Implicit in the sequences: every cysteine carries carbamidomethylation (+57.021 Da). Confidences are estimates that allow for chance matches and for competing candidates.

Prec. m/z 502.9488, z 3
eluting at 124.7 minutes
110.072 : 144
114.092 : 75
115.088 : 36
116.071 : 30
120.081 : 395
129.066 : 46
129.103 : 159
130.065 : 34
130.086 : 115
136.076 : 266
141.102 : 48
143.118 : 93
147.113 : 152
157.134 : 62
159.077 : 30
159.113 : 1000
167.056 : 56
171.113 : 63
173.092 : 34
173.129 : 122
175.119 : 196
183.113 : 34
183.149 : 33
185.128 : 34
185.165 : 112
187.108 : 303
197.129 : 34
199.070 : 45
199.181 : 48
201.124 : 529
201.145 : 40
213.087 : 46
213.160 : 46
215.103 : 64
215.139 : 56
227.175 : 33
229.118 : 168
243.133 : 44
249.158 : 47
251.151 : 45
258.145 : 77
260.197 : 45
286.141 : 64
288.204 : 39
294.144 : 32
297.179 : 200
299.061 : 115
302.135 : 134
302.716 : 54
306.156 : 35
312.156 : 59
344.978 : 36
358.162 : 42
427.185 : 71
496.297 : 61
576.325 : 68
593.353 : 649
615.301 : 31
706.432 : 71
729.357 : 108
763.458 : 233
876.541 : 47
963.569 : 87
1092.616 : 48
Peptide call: SVDIESLGIPAHLR (prob. 99%)
Chemical formula: C66H111N19O21
Calculated monoisotopic mass: 1505.8202 Da
Protein match: glutamate synthase (NADH) (CELE_W07E11.1, K8F7V7)
Location: 1660-1673
Specificity: one end was not made by the enzyme
Order taken from the database: S1-V2, A11-H12
Peak annotations:
110.072: Imm-H
143.118: int. LG-CO
159.113: a2
171.113: int. LG
173.129: int. SL-CO
175.119: y1
183.113: int. SL-H2O
187.108: b2
201.124: int. SL
215.103: int. VD
215.139: int. IE-CO
229.118: int. DI
243.133: int. IE
251.151: int. HL
258.145: int. SLG
288.204: y2
297.179: y5^2
302.135: b3
306.156: int. PAH
358.162: int. DIE
496.297: y4
576.325: y5-NH3
593.353: y5
706.432: y6
763.458: y7
876.541: y8
963.569: y9
1092.616: y10

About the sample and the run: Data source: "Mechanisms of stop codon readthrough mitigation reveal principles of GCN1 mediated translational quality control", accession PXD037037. The study's record names Caenorhabditis elegans and Homo sapiens. For digestion, trypsin was used. Spectra were recorded on Q Exactive HF using HCD fragmentation.